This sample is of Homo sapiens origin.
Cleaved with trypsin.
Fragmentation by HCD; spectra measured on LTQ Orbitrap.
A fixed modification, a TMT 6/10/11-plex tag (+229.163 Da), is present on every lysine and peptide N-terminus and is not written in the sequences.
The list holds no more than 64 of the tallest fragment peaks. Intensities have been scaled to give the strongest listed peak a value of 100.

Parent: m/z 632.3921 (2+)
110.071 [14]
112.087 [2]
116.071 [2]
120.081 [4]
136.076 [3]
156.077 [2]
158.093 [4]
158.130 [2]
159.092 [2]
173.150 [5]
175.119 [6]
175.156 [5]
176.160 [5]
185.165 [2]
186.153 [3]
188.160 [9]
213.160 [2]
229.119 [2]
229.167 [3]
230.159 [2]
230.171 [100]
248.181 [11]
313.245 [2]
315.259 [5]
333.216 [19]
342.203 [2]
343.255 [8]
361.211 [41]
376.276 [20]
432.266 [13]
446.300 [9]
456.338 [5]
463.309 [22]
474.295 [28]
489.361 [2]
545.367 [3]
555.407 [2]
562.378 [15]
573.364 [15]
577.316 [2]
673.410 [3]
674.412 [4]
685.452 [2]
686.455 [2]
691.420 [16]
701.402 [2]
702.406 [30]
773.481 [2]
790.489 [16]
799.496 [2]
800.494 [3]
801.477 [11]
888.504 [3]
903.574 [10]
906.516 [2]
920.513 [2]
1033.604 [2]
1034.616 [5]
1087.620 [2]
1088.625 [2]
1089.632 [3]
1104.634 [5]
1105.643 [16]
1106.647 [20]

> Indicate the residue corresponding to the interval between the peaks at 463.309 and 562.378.
A residue mass of 99.068, that of valine (V), matches the observed gap of 99.069.

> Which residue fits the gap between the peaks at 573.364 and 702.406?
The interval measures 129.042 and matches glutamate (E), residue mass 129.043.

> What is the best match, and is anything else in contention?
MIVEVSK, probability 0.99

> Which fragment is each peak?
376.276: y1; 463.309: y2; 562.378: y3; 691.420: y4; 790.489: y5; 903.574: y6; 361.211: b1; 474.295: b2; 573.364: b3; 702.406: b4; 801.477: b5; 888.504: b6; 673.410: y4-H2O; 333.216: a1; 446.300: a2; 545.367: a3; 674.412: a4; 773.481: a5; 185.165: int(IV-CO); 213.160: int(IV); 229.119: int(VE); 342.203: int(IVE); 230.171: tag ion

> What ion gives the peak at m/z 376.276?
Ion: y1. m/z: 376.276. Corresponds to the last residue (K), charge 1+.

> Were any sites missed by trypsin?
Count: 0.

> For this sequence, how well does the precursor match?
The calculated m/z is 632.3910, so the error is +1.8 ppm.